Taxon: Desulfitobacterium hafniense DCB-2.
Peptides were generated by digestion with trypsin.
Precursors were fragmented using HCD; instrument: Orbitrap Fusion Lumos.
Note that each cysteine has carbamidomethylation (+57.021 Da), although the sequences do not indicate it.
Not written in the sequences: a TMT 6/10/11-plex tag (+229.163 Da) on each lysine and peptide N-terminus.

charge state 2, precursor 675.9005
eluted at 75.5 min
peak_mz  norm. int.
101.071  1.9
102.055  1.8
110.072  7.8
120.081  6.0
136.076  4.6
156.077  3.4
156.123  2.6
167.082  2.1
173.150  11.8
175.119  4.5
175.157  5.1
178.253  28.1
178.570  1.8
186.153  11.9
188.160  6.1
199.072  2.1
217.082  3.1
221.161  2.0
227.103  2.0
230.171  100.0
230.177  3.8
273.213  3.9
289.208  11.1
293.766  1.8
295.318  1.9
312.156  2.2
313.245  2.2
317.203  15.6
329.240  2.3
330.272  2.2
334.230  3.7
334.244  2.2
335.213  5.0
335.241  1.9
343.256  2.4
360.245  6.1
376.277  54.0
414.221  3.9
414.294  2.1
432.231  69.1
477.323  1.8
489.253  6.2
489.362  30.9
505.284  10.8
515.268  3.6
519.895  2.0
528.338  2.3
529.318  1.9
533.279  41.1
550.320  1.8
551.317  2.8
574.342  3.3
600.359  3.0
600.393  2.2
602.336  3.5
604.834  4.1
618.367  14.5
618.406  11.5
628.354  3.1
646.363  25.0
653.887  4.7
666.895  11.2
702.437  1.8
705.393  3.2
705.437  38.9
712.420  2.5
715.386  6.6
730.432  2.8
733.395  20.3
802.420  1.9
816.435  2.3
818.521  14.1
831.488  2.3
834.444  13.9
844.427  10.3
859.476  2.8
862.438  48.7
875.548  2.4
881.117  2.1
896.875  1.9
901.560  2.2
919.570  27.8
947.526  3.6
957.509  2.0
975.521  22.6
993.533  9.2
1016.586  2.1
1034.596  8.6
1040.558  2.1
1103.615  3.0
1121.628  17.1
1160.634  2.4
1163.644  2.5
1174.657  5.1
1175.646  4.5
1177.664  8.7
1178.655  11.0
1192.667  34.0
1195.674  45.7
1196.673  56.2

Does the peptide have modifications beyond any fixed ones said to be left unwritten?
No, none to report.

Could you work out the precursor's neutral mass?
1349.786 Da, where the mass equals 2 times (m/z − 1.00728).

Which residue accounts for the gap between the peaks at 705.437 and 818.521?
gap=113.084; residue=leucine or isoleucine (L/I); residue mass=113.084

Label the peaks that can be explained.
230.171 is tag ion | 376.277 is y_1 | 533.279 is b_3 | 705.437 is y_4 | 646.363 is b_4 | 975.521 is b_7 | 317.203 is b_1 | 618.367 is a_4 | 818.521 is y_5 | 666.895 is prec-H2O²⁺ | 289.208 is a_1 | 505.284 is a_3 | 1034.596 is y_7 | 947.526 is a_7 | 515.268 is b_3-H2O | 628.354 is b_4-H2O | 1016.586 is y_7-H2O | 957.509 is b_7-H2O | 102.055 is immonium E | 477.323 is y_2

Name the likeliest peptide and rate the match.
SESLEVTK (0.95)

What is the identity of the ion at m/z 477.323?
The ion at m/z 477.323 is y_2, corresponding to the last 2 residues (TK), charge 1+.

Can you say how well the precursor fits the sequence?
Expected m/z 675.8977; deviation +4.2 ppm.